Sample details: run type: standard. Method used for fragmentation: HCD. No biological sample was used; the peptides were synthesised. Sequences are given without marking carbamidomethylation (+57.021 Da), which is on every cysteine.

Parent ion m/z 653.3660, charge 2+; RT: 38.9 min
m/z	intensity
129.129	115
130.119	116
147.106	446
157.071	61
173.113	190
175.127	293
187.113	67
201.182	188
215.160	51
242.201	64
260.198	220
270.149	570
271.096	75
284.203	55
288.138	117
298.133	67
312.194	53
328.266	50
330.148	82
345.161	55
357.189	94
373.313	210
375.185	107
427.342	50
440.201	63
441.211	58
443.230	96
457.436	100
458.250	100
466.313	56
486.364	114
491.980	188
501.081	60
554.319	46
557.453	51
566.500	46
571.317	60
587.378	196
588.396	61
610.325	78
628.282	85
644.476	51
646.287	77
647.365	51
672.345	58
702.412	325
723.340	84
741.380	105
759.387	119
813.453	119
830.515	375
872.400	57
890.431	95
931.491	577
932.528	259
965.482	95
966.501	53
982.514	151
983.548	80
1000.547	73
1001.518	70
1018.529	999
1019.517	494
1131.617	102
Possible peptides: {"SSLSTQDTLLIK": 0.90}
Modified residues: none | Calculated monoisotopic mass: 1304.7187 Da | Precursor mass error: -1.0 ppm | Intensity explained: 15% | Neutral mass: 1304.717 Da | Order not shown by the fragments: S1-S4, Q6-T8, I11-K12
Annotation: 260.198 [y2], 270.149 [b3-H2O], 375.185 [b4], 486.364 [y4], 830.515 [y7]